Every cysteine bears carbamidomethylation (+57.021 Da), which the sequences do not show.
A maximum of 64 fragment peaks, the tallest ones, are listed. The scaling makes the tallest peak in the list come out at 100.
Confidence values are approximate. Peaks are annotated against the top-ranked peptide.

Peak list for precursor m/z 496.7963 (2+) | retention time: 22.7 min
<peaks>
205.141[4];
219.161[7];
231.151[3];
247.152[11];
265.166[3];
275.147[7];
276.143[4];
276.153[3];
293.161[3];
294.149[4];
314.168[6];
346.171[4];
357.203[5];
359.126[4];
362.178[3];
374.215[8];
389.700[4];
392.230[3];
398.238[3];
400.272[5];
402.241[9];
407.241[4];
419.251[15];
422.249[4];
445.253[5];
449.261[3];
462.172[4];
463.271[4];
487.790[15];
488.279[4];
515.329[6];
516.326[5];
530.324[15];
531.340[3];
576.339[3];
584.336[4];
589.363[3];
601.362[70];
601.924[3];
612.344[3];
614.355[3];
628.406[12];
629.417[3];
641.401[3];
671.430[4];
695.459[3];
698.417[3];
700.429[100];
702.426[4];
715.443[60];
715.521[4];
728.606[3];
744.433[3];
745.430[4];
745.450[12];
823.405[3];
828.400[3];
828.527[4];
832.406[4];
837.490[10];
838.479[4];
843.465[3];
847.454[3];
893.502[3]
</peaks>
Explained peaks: y4 at 530.324; y5 at 601.362; y6 at 700.429; y7 at 837.490; y7++ at 419.251; b2 at 293.161; b3 at 392.230; b4 at 463.271; b5 at 576.339; y5-NH3 at 584.336; b2-H2O at 275.147; b3-H2O at 374.215; b4-H2O at 445.253; b6-H2O at 671.430; a2 at 265.166; p-H2O++ at 487.790; p-NH3++ at 488.279
Candidate: (ac)-LHVAILER (probable)
PTMs: acetylation on the N-terminus
Error: -3.4 ppm
Matched intensity: 51%
Protein match: Plectin (PLEC, Q15149)
Location: 510-517

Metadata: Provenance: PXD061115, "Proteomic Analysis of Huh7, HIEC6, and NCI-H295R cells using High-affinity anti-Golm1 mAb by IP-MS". The sample derives from Homo sapiens. Sample conditions: strain: HIEC-6; treatment: control IgG pull-down; extract: immunoprecipitation. The protein sample was treated with trypsin for digestion. Instrument for these spectra: Bruker Daltonics timsTOF series.